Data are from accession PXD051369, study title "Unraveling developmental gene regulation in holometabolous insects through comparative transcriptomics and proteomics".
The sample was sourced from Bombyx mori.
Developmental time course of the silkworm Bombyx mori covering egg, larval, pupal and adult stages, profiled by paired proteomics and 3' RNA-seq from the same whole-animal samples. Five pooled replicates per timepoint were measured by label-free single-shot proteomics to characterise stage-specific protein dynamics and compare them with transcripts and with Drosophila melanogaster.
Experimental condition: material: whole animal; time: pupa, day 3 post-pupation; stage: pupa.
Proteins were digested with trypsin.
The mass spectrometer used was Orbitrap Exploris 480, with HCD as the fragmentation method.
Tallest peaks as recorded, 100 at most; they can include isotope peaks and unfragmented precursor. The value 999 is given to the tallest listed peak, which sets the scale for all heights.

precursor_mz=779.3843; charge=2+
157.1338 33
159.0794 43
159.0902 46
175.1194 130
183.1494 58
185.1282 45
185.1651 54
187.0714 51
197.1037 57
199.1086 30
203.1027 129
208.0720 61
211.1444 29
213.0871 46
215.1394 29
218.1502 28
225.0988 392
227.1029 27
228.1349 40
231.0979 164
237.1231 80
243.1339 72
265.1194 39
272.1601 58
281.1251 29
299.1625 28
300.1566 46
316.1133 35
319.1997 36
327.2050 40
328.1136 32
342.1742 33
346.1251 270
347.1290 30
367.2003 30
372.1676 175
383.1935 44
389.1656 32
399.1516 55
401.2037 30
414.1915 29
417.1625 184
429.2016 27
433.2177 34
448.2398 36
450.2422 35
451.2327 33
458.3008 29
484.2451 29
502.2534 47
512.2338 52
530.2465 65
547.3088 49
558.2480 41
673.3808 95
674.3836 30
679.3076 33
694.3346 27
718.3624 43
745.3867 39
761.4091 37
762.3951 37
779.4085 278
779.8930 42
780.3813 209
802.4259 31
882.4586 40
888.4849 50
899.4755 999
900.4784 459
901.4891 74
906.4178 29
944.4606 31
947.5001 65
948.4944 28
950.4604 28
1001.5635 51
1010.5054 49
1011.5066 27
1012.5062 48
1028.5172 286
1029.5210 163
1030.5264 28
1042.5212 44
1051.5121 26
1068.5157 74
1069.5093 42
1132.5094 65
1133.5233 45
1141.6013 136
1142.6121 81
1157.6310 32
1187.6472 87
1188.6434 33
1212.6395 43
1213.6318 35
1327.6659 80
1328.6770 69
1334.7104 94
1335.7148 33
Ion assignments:
899.4755  y8
900.4784  y8 13C
1028.5172  y9
346.1251  b3
417.1625  b4
231.0979  b2
1029.5210  y9 13C
1141.6013  y10
175.1194  y1
203.1027  a2
673.3808  y6
1142.6121  y10 13C
1327.6659  y12
901.4891  y8 13C2
243.1339  LE internal
1328.6770  y12 13C
530.2465  b5
399.1516  b4-H2O
512.2338  b5-H2O
187.0714  DA internal
1010.5054  y9-H2O
502.2534  a5
300.1566  DAL internal
213.0871  b2-H2O
159.0902  imm. W
185.1282  AL internal
1212.6395  y11
316.1133  EDA internal
450.2422  y8 2+
157.1338  AL-CO internal
328.1136  b3-H2O
389.1656  a4
802.4259  y7
347.1290  b3 13C
199.1086  EP-CO internal
674.3836  y6 13C
215.1394  LE-CO internal
1030.5264  y9 13C2
1011.5066  y9-H2O 13C
429.2016  EDAL internal
227.1029  EP internal
Match: TEDALEPEGAWLAR
Confidence in the match: confident, 99%
Mods: none | Chemical formula: C68H104N18O24 | Intensity explained: 56% | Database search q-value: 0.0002 | Measured neutral mass: 1556.754 Da | Stretches of unproven order: T1-E2, G9-A13
Probable second peptide in the scan: VLGGVPEPDVM[Oxidation]WSR [z=2] - b4 327.2050, y5 694.3346, y7 906.4178, y9 1132.5094